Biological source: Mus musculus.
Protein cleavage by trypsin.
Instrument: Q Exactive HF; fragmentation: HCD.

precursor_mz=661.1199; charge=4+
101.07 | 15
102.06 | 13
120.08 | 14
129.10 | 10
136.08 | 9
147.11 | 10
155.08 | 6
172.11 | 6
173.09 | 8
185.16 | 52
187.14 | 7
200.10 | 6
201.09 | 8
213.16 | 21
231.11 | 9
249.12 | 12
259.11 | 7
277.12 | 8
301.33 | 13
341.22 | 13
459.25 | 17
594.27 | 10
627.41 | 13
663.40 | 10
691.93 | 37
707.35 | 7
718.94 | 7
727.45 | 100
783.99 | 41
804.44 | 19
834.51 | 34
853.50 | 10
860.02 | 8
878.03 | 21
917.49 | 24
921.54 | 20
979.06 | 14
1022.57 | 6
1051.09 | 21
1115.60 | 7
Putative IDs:
1. VIQAEGSDSSTLAEIEVLRQRVLK (firm, 99%)
Modifications: none | Formula: C113H197N33O39 | Theoretical neutral mass: 2640.4446 Da | Precursor mass error: +2.2 ppm | Matched intensity: 72% | Bonds covered: 14 of 23 | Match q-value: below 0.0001 | Stretches of unproven order: V1-I2, I15-L23
Peak annotations:
101.07 | 15 = imm. Q
102.06 | 13 = imm. E
120.08 | 14 = n/a
129.10 | 10 = y1-H2O
136.08 | 9 = n/a
147.11 | 10 = y1
155.08 | 6 = n/a
172.11 | 6 = internal QA-CO
173.09 | 8 = internal AE-CO
185.16 | 52 = a2
187.14 | 7 = n/a
200.10 | 6 = internal QA
201.09 | 8 = internal AE
213.16 | 21 = b2
231.11 | 9 = n/a
249.12 | 12 = n/a
259.11 | 7 = n/a
277.12 | 8 = n/a
301.33 | 13 = n/a
341.22 | 13 = b3
459.25 | 17 = n/a
594.27 | 10 = n/a
627.41 | 13 = y10²⁺
663.40 | 10 = n/a
691.93 | 37 = y11²⁺
707.35 | 7 = n/a
718.94 | 7 = y12-NH3²⁺
727.45 | 100 = y12²⁺
783.99 | 41 = y13²⁺
804.44 | 19 = n/a
834.51 | 34 = y14²⁺
853.50 | 10 = n/a
860.02 | 8 = n/a
878.03 | 21 = y15²⁺
917.49 | 24 = n/a
921.54 | 20 = y16²⁺
979.06 | 14 = y17²⁺
1022.57 | 6 = y18²⁺
1051.09 | 21 = y19²⁺
1115.60 | 7 = y20²⁺